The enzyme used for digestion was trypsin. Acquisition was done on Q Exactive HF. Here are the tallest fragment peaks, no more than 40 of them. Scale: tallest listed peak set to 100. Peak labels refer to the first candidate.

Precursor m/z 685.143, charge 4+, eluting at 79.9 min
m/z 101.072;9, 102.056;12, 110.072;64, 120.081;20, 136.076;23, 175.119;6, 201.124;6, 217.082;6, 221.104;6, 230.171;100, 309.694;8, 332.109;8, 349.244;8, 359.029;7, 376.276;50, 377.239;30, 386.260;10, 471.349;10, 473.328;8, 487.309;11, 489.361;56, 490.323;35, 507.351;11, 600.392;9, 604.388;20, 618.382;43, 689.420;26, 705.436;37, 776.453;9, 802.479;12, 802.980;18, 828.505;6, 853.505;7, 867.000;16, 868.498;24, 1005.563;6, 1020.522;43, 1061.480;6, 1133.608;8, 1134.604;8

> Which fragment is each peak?
230.171 cleaved tag | 110.072 imm. H | 489.361 y2 | 376.276 y1 | 618.382 b3 | 1020.522 b7 | 705.436 y4 | 490.323 b2 | 377.239 b1 | 689.420 b4 | 868.498 y5 | 136.076 imm. Y | 604.388 y3 | 120.081 imm. F | 802.980 y9++ | 867.000 b11++ | 802.479 b10++ | 102.056 imm. E | 487.309 internal K[TMT6plex]E | 471.349 y2-H2O | 776.453 b5 | 600.392 internal LK[TMT6plex]E | 101.072 imm. Q | 1134.604 y7 | 332.109 internal SED | 349.244 a1 | 1133.608 b8 | 1005.563 y6 | 217.082 internal SE

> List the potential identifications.
[TMT6plex]-FLQASEDLLK[TMT6plex]EHYTDLK[TMT6plex]
Confidence: high

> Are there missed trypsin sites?
It contains 1, located after K10.